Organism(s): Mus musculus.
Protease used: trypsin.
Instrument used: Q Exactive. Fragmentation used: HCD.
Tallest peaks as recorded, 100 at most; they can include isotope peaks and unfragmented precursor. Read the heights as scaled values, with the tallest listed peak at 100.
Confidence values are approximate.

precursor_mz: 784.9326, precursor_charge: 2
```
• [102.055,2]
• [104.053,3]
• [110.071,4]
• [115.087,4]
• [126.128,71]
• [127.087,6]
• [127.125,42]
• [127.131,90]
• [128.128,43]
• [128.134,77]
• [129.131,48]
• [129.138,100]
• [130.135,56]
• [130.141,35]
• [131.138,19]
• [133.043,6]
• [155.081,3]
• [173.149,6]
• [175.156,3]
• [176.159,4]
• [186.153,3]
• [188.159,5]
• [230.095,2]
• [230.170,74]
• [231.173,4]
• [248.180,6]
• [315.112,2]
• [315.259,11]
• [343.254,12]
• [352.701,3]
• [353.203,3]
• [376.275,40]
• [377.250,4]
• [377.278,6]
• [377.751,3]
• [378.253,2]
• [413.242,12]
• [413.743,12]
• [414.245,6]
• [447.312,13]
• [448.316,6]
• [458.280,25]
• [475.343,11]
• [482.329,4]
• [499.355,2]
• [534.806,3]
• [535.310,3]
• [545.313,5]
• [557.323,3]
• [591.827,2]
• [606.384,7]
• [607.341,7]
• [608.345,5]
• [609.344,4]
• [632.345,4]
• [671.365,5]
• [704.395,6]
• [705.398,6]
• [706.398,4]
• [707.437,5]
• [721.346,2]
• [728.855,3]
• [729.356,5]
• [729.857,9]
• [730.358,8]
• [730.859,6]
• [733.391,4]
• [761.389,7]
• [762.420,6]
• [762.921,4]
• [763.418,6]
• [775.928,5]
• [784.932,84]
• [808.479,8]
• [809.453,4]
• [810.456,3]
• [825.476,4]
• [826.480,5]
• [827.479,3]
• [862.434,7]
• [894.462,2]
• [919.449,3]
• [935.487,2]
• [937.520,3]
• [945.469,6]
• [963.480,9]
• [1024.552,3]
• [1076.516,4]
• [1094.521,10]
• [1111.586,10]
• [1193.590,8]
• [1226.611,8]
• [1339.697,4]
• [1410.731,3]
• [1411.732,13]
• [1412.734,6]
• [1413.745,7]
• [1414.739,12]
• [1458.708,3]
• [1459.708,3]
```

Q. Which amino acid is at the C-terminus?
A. The residue is lysine (K).

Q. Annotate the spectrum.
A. reporter at 129.138 | reporter at 127.131 | parent^2 at 784.932 | reporter at 128.134 | cleaved tag at 230.170 | reporter at 126.128 | reporter at 130.135 | reporter at 129.131 | reporter at 128.128 | reporter at 127.125 | y1 at 376.275 | reporter at 130.141 | b2 at 458.280 | reporter at 131.138 | b1 at 343.254 | y2 at 475.343 | a1 at 315.259 | y8 at 1111.586 | b8 at 1094.521 | b7 at 963.480 | b9 at 1193.590 | y5 at 808.479 | y9 at 1226.611 | y3 at 606.384 | b5 at 761.389 | b6 at 862.434 | y1 iso1 at 377.278 | b7-18 at 945.469 | b3 at 545.313 | y4 at 707.437 | parent-18^2 at 775.928 | b4 at 632.345 | a5 at 733.391 | cleaved tag iso1 at 231.173 | b8-18 at 1076.516 | y7 at 1024.552 | imm M at 104.053 | y6 at 937.520 | a7 at 935.487 | imm E at 102.055

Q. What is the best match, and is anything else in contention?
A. [+229.1629]-LDSSETTMVK[+229.1629] 99%

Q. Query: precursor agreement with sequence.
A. m/z (calc) = 784.9339; error = -1.7 ppm.

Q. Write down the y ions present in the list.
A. y1, y2, y3, y4, y5, y6, y7, y8 and y9.

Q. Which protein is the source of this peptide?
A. SUMO-activating enzyme subunit 1 (Sae1, Q9R1T2), residues 203 to 212.